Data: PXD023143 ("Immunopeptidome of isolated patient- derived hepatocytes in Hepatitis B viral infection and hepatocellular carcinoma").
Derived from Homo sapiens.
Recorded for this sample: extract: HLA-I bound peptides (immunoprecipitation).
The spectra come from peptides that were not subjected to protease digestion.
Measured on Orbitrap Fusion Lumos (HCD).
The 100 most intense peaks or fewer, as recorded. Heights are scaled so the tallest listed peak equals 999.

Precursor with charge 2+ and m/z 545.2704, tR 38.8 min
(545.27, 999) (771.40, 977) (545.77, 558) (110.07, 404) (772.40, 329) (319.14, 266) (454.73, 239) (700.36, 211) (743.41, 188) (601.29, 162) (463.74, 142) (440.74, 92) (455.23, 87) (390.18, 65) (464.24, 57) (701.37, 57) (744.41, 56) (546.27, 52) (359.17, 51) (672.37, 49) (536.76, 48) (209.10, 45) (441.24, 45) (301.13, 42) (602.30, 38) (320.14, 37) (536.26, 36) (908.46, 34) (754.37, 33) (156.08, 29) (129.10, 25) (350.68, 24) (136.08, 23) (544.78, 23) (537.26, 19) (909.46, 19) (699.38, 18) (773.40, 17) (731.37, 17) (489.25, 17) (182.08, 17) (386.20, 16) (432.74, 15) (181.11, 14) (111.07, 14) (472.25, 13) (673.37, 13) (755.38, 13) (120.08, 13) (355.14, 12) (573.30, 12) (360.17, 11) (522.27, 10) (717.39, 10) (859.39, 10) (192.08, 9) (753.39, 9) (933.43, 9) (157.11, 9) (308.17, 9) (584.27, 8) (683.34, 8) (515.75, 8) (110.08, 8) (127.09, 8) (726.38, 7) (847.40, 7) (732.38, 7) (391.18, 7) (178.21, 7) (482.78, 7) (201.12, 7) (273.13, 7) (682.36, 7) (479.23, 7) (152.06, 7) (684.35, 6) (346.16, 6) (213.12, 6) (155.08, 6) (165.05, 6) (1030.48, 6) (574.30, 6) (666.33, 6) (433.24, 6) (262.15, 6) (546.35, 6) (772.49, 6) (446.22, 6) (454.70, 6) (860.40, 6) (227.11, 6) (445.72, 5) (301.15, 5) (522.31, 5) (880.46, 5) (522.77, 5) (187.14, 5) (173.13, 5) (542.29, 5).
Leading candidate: RSDLEVAHY, 0.99
Formula: C47H72N14O16 | Precursor mass error: +1.1 ppm | Explained intensity: 89% | Protein match: Complement component C8 beta chain (C8B, P07358) | Taxon: Homo sapiens | Observed mass: 1088.526 Da | Residues the ladder does not order: S2-D3
Labelled peaks: 110.07: imm. H, 111.07: imm. H isotope, 136.08: imm. Y, 181.11: int(AH-CO), 182.08: y1+, 209.10: int(AH), 227.11: b2-NH3+, 301.13: y2-H2O+, 301.15: b5++, 308.17: int(VAH), 319.14: y2+, 320.14: y2+ isotope, 350.68: b6++, 359.17: b3+, 360.17: b3+ isotope, 386.20: b7++, 390.18: y3+, 391.18: y3+ isotope, 445.72: b8-H2O++, 446.22: b8-NH3++, 454.73: b8++, 455.23: b8++ isotope, 472.25: b4+, 489.25: y4+, 536.26: precursor-H2O++, 536.76: precursor-NH3++, 537.26: precursor-NH3++ isotope, 545.27: precursor++, 545.77: precursor++ isotope, 546.27: precursor++ 2nd isotope, 573.30: a5+, 574.30: a5+ isotope, 584.27: b5-NH3+, 601.29: b5+, 602.30: b5+ isotope, 672.37: a6+, 673.37: a6+ isotope, 682.36: b6-H2O+, 683.34: b6-NH3+, 684.35: b6-NH3+ isotope, 700.36: b6+, 701.37: b6+ isotope, 731.37: y6+, 732.38: y6+ isotope, 743.41: a7+, 744.41: a7+ isotope, 753.39: b7-H2O+, 754.37: b7-NH3+, 755.38: b7-NH3+ isotope, 771.40: b7+, 772.40: b7+ isotope, 773.40: b7+ 2nd isotope, 880.46: a8+, 908.46: b8+, 909.46: b8+ isotope, 933.43: y8+